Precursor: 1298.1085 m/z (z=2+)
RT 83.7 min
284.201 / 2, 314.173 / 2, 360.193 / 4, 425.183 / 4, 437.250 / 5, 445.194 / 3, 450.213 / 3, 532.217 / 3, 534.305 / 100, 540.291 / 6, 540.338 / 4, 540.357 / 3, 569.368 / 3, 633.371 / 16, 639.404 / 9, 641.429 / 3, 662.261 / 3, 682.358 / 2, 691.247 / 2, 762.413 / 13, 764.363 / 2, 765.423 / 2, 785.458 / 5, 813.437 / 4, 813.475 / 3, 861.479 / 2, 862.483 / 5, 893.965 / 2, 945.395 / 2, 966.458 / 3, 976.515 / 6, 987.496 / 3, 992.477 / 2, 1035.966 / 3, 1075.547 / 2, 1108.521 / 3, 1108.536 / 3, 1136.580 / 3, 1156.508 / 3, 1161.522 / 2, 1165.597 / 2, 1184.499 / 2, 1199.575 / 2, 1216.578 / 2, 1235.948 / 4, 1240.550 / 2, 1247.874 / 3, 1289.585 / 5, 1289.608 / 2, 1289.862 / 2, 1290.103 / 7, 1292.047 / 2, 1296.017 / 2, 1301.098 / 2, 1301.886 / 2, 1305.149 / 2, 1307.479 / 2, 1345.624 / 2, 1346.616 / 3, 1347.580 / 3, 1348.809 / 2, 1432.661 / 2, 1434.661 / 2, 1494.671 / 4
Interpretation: ALVLELC[Propionamide]C[Propionamide]NDESGEDVEVPYVR selected as M+1
Estimated probability: 0.30
Next best: ALVLELC[Propionamide]C[Propionamide]N[Deamidated]DESGEDVEVPYVR, probability 0.10
The extra dalton could be deamidation or an isotope peak.
Fragment ions, assuming the first:
284.201 / 2 [b(3)], 314.173 / 2 [?], 360.193 / 4 [int. VPY], 425.183 / 4 [?], 437.250 / 5 [y(3)], 445.194 / 3 [?], 450.213 / 3 [?], 532.217 / 3 [?], 534.305 / 100 [y(4)], 540.291 / 6 [?], 540.338 / 4 [?], 540.357 / 3 [?], 569.368 / 3 [?], 633.371 / 16 [y(5)], 639.404 / 9 [b(6)], 641.429 / 3 [?], 662.261 / 3 [?], 682.358 / 2 [?], 691.247 / 2 [?], 762.413 / 13 [y(6)], 764.363 / 2 [?], 765.423 / 2 [?], 785.458 / 5 [?], 813.437 / 4 [?], 813.475 / 3 [?], 861.479 / 2 [y(7)], 862.483 / 5 [y(7) 13C], 893.965 / 2 [?], 945.395 / 2 [?], 966.458 / 3 [?], 976.515 / 6 [y(8)], 987.496 / 3 [b(8)], 992.477 / 2 [?], 1035.966 / 3 [?], 1075.547 / 2 [?], 1108.521 / 3 [?], 1108.536 / 3 [?], 1136.580 / 3 [?], 1156.508 / 3 [?], 1161.522 / 2 [?], 1165.597 / 2 [?], 1184.499 / 2 [?], 1199.575 / 2 [?], 1216.578 / 2 [b(10)], 1235.948 / 4 [?], 1240.550 / 2 [?], 1247.874 / 3 [?], 1289.585 / 5 [?], 1289.608 / 2 [?], 1289.862 / 2 [?], 1290.103 / 7 [?], 1292.047 / 2 [?], 1296.017 / 2 [?], 1301.098 / 2 [?], 1301.886 / 2 [?], 1305.149 / 2 [?], 1307.479 / 2 [?], 1345.624 / 2 [b(11)], 1346.616 / 3 [b(11) 13C], 1347.580 / 3 [?], 1348.809 / 2 [?], 1432.661 / 2 [b(12)], 1434.661 / 2 [?], 1494.671 / 4 [?]

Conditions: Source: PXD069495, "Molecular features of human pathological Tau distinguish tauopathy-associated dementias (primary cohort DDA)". Biological source: Homo sapiens. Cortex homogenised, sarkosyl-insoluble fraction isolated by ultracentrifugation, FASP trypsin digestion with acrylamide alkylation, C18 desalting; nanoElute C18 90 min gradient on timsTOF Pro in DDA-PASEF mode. Sample details: material: cerebral cortex; clinical group: chronic traumatic encephalopathy; extract: sarkosyl-insoluble fraction. The proteins had been digested by trypsin. Data acquired on timsTOF Pro.